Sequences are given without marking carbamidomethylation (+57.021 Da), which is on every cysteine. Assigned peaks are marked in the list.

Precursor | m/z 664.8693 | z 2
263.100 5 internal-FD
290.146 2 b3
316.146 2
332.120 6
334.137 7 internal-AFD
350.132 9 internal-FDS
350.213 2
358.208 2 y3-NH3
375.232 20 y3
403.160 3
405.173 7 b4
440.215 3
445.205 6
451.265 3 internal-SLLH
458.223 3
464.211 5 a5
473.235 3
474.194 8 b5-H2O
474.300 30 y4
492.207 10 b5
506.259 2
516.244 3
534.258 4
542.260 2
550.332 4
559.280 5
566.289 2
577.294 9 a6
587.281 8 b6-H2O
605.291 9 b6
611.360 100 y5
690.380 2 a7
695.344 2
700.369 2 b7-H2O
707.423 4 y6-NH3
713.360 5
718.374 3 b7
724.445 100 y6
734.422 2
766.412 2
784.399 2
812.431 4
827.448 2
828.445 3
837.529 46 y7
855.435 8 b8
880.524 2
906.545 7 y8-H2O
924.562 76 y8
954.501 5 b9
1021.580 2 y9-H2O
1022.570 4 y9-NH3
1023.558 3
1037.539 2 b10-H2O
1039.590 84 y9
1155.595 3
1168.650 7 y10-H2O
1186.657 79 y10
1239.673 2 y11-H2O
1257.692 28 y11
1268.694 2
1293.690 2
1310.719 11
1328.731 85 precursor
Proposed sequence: AAFDSLLHVTVR, secure
Monoisotopic mass: 1327.7248 Da; Intensity explained: 89%; Bonds covered: 9 of 11; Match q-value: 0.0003; Residues the ladder does not order: T10-R12

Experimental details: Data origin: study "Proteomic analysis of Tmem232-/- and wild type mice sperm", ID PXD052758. The biological material was derived from Mus musculus. The sample: material: sperm from caudal epididymis; time: 8 weeks old; multiplexed genotypes: Tmem232 knockout and wild type. Protease: trypsin. Measurements were performed with timsTOF Pro as the instrument. Peaks come from MaxQuant's processed lists, in which most multiply charged fragments are given as 1+.